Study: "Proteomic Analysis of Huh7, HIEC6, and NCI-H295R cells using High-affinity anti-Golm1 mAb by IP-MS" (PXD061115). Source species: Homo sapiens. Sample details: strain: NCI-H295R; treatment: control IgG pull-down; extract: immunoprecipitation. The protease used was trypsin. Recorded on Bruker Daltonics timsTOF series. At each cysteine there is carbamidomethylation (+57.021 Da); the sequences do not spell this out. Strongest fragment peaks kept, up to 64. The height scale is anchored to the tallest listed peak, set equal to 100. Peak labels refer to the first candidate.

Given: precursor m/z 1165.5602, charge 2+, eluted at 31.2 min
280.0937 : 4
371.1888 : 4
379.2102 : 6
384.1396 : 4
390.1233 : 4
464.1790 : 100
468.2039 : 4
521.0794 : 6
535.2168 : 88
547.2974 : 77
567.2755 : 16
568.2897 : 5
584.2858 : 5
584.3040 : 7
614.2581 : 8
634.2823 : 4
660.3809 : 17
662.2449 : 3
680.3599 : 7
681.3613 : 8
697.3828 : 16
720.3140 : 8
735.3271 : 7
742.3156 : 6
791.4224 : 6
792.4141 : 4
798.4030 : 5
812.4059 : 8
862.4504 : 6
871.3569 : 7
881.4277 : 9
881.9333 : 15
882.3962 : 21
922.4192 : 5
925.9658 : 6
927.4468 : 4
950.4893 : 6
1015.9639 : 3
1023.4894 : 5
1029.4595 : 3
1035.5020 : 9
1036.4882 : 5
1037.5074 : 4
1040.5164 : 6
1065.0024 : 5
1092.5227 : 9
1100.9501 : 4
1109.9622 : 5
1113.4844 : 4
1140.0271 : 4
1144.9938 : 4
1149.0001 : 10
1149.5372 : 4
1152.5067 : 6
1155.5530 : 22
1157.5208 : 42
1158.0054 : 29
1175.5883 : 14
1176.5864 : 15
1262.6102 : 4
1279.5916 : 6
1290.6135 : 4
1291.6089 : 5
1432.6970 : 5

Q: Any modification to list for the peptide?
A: Nope.

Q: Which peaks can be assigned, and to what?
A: y3 at 379.2102 | y5 at 547.2974 | y6 at 660.3809 | y7 at 791.4224 | y8 at 862.4504 | y11 at 1175.5883 | y12 at 1290.6135 | b3 at 371.1888 | b5 at 584.3040 | b6 at 697.3828 | b7 at 812.4059 | b8 at 927.4468 | b9 at 1040.5164 | b10 at 1155.5530 | y19-NH3 2+ at 1036.4882 | y20-H2O 2+ at 1092.5227 | b4-NH3 at 468.2039 | b5-NH3 at 567.2755 | b6-NH3 at 680.3599 | b9-NH3 at 1023.4894 | y11 iso1 at 1176.5864 | y12 iso1 at 1291.6089

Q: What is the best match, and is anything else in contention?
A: QLENVLDDLDPESAMLPAGFR
Confidence in the match: 99%

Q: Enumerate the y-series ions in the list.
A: y3, y5, y6, y7, y8, y11 and y12.

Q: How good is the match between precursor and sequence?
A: Theoretical m/z = 1165.5703, thus error = -8.7 ppm.

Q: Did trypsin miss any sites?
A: Missed sites: 0.

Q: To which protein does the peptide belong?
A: Tropomodulin-2 (TMOD2, Q9NZR1), residues 31 to 51.